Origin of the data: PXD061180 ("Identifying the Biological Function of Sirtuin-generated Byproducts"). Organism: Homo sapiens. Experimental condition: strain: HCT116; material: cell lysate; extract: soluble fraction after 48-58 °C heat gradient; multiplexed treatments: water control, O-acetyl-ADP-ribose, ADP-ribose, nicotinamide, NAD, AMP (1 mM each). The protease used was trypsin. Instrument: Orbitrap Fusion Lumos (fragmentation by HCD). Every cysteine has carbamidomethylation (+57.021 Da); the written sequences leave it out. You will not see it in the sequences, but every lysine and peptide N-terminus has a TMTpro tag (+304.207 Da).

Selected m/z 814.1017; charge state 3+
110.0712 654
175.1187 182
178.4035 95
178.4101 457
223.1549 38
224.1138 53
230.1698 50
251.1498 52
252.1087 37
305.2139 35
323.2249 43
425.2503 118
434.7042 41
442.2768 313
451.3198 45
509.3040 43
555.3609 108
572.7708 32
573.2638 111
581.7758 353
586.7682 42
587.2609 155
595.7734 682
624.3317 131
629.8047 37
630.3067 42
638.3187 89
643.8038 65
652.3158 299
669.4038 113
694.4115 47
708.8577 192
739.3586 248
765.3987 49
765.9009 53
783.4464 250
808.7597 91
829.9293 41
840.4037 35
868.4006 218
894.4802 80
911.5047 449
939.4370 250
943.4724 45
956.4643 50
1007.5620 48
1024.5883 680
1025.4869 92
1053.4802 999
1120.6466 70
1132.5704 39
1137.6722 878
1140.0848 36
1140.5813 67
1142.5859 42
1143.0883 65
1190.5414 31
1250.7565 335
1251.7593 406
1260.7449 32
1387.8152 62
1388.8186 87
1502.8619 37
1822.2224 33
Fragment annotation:
175.12: y1
442.28: y4
555.36: y5
669.40: y6
783.45: y7
911.50: y8
1024.59: y9
1137.67: y10
1250.76: y11
1387.82: y12
694.41: y12(2+)
509.30: b2
624.33: b3
739.36: b4
868.40: b5
939.44: b6
1053.48: b7
1190.54: b8
595.77: b8(2+)
652.32: b9(2+)
708.86: b10(2+)
765.40: b11(2+)
943.47: b14(2+)
425.25: y4-NH3
894.48: y8-NH3
1007.56: y9-NH3
1120.65: y10-NH3
586.77: b8-H2O(2+)
587.26: b8-NH3(2+)
643.80: b9-NH3(2+)
840.40: a5
1025.49: a7
223.15: internal-HL-CO
224.11: internal-NH-CO
251.15: internal-HL
252.11: internal-NH
110.07: imm. H
305.21: whole tag
765.90: b11(2+) iso1
1251.76: y11 iso1
1388.82: y12 iso1
Proposed peptides:
#1 GFDDEANHLLLQNNLPAVR (99%)
Mods: only the fixed ones
Formula: C101[13C]7H171N29[15N]2O33
Error: +0.1 ppm
Matched intensity: 82%
Bonds covered: 15 of 18
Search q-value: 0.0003
From protein: T-complex protein 1 subunit epsilon (CCT5, P48643)